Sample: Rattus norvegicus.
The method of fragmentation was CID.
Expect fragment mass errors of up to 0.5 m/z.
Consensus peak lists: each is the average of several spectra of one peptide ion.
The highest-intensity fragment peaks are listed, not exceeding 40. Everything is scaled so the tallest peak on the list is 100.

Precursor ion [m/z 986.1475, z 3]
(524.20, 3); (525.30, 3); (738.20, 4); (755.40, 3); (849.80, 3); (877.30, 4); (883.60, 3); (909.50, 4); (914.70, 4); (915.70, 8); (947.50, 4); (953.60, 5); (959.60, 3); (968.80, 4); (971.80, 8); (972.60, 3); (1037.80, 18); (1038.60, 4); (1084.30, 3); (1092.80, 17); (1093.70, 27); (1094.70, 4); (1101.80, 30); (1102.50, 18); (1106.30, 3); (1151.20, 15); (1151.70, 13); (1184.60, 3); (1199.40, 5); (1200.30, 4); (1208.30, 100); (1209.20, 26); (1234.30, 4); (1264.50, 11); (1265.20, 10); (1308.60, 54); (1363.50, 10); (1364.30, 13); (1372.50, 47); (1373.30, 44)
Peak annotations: 877.30 = y7 | 849.80 = y14^2 | 914.70 = y15^2 +E | 971.80 = y16^2 +D | 1037.80 = y17^2 +M | 1101.80 = y18^2 +Q | 1151.20 = y19^2 +V | 1208.30 = y20^2 +N | 1264.50 = y21^2 +I | 1308.60 = y22^2 +S | 1372.50 = y23^2 +E | 915.70 = y23^3 | 755.40 = b7 | 883.60 = b8 +Q | 1092.80 = y18-H2O^2
Peptide call: VLESINVQMDEDTLHEILC[Carbamidomethyl]EVDLNK 0.99
PTMs: carbamidomethylation on C19
Calculated mass: 2955.4205 Da
Protein: Glycerol-3-phosphate dehydrogenase, mitochondrial (Gpd2, P35571)
Protein positions: 651-675
Taxon: Rattus norvegicus